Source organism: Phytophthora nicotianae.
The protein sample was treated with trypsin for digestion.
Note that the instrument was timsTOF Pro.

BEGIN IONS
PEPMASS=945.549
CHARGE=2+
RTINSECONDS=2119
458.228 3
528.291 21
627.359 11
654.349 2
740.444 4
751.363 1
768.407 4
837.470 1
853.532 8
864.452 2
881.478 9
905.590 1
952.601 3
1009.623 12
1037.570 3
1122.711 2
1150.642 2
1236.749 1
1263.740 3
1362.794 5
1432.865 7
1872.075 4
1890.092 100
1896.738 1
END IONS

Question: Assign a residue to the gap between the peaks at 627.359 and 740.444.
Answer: Spacing 113.085 -> leucine or isoleucine (L/I), residue mass 113.084.

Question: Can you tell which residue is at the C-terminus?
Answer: R, that is, arginine.

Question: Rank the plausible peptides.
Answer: LQDTPVNIGVLIVPQQR (99%)

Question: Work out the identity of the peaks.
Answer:
ion	m/z
b4	458.228
y4	528.291
y5	627.359
b6	654.349
y6	740.444
b7-NH3	751.363
y7	853.532
b8-NH3	864.452
b8	881.478
y8	952.601
y9	1009.623
b10	1037.570
y10	1122.711
b11	1150.642
y11	1236.749
b12	1263.740
b13	1362.794
y13	1432.865
p	1890.092

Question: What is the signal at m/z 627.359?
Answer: The identity of the m/z 627.359 peak is y5: the last 5 residues (VPQQR), charge 1+.

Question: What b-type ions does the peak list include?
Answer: b4, b6, b8, b10, b11, b12 and b13.

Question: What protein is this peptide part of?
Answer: Stomatin protein (AM587_10008372, W2MCM2), residues 57 to 73; number of other genes with the same peptide: 2.